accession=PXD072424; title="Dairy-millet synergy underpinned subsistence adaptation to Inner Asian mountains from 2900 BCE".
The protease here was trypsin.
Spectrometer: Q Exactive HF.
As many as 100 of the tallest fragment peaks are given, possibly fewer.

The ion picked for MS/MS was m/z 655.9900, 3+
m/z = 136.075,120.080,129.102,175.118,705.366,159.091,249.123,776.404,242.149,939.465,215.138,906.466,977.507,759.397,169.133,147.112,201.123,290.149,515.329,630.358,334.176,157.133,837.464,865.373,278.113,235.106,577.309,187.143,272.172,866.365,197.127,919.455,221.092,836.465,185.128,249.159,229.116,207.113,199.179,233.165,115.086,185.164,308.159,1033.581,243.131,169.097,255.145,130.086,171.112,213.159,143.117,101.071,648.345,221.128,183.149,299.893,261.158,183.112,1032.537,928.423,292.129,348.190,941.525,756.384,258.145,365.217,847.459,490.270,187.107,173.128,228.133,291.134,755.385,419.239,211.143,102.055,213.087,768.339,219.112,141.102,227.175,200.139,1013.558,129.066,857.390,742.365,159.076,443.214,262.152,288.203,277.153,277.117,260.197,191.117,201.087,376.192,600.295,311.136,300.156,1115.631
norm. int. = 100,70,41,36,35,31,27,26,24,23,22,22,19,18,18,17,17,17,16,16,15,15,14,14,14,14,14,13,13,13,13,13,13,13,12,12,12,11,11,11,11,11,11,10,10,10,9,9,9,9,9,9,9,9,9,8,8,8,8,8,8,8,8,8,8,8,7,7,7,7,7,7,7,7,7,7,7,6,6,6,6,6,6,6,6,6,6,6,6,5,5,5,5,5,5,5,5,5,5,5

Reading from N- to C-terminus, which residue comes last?
Arginine, R.

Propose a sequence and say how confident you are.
{"IEEALGEDAVYAGASAFPR": 0.99}

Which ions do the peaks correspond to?
136.075 Imm-Y, 120.080 Imm-F, 175.118 y1+, 705.366 y7+, 776.404 y8+, 242.149 internal ALG, 939.465 y9+, 215.138 a2+, 334.176 internal AVY, 577.309 y5+, 272.172 y2+, 243.131 b2+, 255.145 y2-NH3+, 648.345 y6+, 928.423 b9+, 292.129 internal YAG, 490.270 y4+, 419.239 y3+, 102.055 Imm-E, 857.390 b8+, 742.365 b7+, 443.214 b4+, 300.156 internal LGE

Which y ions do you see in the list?
y1, y2, y3, y4, y5, y6, y7, y8 and y9.

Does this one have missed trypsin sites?
None present.